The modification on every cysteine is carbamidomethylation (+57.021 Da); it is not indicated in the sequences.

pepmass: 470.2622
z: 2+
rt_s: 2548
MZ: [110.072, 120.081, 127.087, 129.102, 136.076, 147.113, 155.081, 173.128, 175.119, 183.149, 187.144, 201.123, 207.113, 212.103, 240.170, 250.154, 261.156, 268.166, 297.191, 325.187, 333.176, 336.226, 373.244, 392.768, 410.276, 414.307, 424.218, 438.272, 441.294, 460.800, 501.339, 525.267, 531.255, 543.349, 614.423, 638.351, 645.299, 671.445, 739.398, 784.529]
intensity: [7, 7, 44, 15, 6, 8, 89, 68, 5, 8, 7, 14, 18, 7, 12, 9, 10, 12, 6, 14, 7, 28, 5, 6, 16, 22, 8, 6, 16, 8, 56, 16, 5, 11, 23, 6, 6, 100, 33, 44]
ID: SITITYGGK
Certainty: 0.99
Could also be: none
Mods: none | Theoretical neutral mass: 938.5073 Da | Error: +2.7 ppm | Share of listed intensity explained: 23% | Species: Phaffia rhodozyma | Measured neutral mass: 938.510 Da | Order not shown by the fragments: S1-I2
Peak labels:
| m/z | ion |
|---|---|
| 129.10 | y1-H2O |
| 136.08 | immonium Y |
| 147.11 | y1 |
| 173.13 | a2 |
| 201.12 | b2 |
| 261.16 | y3 |
| 424.22 | y4 |
| 525.27 | y5 |
| 638.35 | y6 |
| 739.40 | y7 |

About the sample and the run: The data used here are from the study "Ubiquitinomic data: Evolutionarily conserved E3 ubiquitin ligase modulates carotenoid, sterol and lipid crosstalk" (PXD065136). Sample: Phaffia rhodozyma. Sample details: strain: CBS 6938; genotype: wild type; material: cells; time: 12 h culture; extract: K-ε-GG ubiquitin remnant peptide enrichment. Cleaved with trypsin. Acquisition: HCD on Q Exactive HF-X.